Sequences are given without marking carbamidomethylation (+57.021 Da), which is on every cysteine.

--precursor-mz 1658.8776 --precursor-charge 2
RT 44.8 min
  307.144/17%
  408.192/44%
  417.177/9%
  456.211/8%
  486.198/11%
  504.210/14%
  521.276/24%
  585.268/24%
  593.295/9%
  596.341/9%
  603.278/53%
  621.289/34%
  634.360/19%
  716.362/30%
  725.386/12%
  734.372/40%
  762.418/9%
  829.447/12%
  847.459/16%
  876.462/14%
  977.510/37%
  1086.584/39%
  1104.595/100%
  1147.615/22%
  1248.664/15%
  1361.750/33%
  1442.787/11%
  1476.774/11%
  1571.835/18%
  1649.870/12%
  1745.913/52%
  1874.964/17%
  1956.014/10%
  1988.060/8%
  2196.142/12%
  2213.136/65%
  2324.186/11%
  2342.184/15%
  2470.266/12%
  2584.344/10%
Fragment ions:
mz,ion
1104.595,b10
2213.136,y20
603.278,b6-H2O
1745.913,y16
408.192,y3
734.372,b7
1086.584,b10-H2O
977.510,y8
621.289,b6
1361.750,y12
716.362,b7-H2O
521.276,y4
1147.615,y10
634.360,y5
1571.835,b14
1874.964,y17
307.144,y2
847.459,b8
1248.664,y11
2342.184,y21
876.462,y7
504.210,b5-H2O
829.447,b8-H2O
2196.142,y20-NH3
1649.870,parent-H2O++
1442.787,b13
1476.774,y13
2324.186,y21-H2O
1956.014,b18
417.177,b4-H2O
593.295,a6
762.418,y6
Best candidate: EAFSSVIIKEPQIEPTADLTGITNQLITCK, 99%
Chemical formula: C146H242N36O49S | Error: +4.1 ppm | Matched intensity: 90% | Bonds covered: 18 of 29 | Order taken from the database: E1-V6, P11-I13, P15-A17, G21-I22, C29-K30

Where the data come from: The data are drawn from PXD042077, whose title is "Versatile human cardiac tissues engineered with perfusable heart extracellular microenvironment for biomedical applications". The sample analysed here came from Sus scrofa domesticus. Decellularized porcine heart extracellular matrix (HEM) hydrogel, used as a scaffold for engineered human cardiac tissues, was profiled by bottom-up proteomics. The design tests reproducibility across production batches from one donor (A#1–A#3) and across different donor hearts (A, B, C). Recorded for this sample: material: decellularized heart extracellular matrix hydrogel. Digest: trypsin. Instrument and fragmentation method: Q Exactive HF, HCD.